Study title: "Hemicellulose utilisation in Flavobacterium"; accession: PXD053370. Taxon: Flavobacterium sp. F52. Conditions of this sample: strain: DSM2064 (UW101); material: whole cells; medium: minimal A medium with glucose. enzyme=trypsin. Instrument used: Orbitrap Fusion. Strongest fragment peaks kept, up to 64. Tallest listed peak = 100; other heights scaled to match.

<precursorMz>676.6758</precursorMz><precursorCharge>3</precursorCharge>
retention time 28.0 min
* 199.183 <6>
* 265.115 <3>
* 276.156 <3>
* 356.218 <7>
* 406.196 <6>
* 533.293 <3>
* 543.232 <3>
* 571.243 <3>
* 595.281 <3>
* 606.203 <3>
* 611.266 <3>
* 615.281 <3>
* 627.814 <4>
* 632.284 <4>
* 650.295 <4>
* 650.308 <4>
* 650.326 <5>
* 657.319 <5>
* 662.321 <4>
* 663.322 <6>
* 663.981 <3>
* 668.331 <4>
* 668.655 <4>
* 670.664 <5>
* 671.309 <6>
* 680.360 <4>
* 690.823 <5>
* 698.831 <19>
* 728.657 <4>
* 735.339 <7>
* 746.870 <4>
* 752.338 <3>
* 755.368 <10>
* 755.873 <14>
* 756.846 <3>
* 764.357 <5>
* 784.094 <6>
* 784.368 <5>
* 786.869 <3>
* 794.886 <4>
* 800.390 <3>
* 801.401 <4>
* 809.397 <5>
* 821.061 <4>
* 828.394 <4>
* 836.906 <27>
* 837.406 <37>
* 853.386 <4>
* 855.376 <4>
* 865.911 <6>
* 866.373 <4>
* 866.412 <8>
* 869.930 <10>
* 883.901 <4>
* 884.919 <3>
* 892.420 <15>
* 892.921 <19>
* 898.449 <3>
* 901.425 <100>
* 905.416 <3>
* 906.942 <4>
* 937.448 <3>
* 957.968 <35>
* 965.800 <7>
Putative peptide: IIEYINESEKEFEKEK
Confidence in the match: high
Modified residues: none
Formula: C91H142N20O32
Calculated mass: 2027.0099 Da
Bond coverage: 9 of 15
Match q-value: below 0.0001
Measured neutral mass: 2027.006 Da
Peak annotations:
199.183,a2+
276.156,y2+
356.218,b3+
406.196,int IEY
533.293,y4+
670.664,p-H2O+++
680.360,y5+
698.831,y11++
746.870,y12-NH3++
755.368,y12++
755.873,y12++ M+1
809.397,y6+
828.394,y13-NH3++
836.906,y13++
837.406,y13++ M+1
892.420,y14-H2O++
892.921,y14-NH3++
901.425,y14++
957.968,y15++